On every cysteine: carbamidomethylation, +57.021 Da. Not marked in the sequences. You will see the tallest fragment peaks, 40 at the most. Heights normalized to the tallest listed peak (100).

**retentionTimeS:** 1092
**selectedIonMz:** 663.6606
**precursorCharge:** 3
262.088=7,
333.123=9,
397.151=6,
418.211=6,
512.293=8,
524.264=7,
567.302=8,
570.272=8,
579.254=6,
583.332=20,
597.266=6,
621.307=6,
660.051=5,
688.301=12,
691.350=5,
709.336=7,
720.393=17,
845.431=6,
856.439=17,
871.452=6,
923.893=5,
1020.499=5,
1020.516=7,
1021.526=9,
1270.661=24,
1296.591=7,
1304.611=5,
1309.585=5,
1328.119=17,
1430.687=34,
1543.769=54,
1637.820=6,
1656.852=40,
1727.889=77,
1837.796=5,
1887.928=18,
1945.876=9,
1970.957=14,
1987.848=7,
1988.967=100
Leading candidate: TCAILCHIYHHALHSR
Reliability: 99%
Modified residues: only the fixed ones
Monoisotopic mass: 1987.9621 Da
Matched intensity: 69%
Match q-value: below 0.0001
Protein: Eukaryotic translation initiation factor 3 subunit C (Eif3c, Q8R1B4)
Position in protein: 564-579
Organism: Mus musculus
Measured neutral mass: 1987.960 Da
Stretches of unproven order: Y9-H10, L13-R16
Identified fragments: b2+ at 262.09, b3+ at 333.12, y4+ at 512.29, internal ILCH at 524.26, y9++ at 567.30, y5+ at 583.33, y6+ at 720.39, y8+ at 1020.52, y10+ at 1270.66, y11+ at 1430.69, y12+ at 1543.77, y13+ at 1656.85, y14+ at 1727.89, y15+ at 1887.93, parent+ at 1988.97

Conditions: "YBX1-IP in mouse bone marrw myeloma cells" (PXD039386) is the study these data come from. Organism of origin: Mus musculus. Sample conditions: material: bone marrow myeloma cells; treatment: immunoprecipitation with anti-YBX1 antibody; extract: YBX1 immunoprecipitate, in-gel trypsin digest. Proteins were subjected to digestion with trypsin. The peptide ions were fragmented by CID; the mass spectrometer was Q Exactive HF.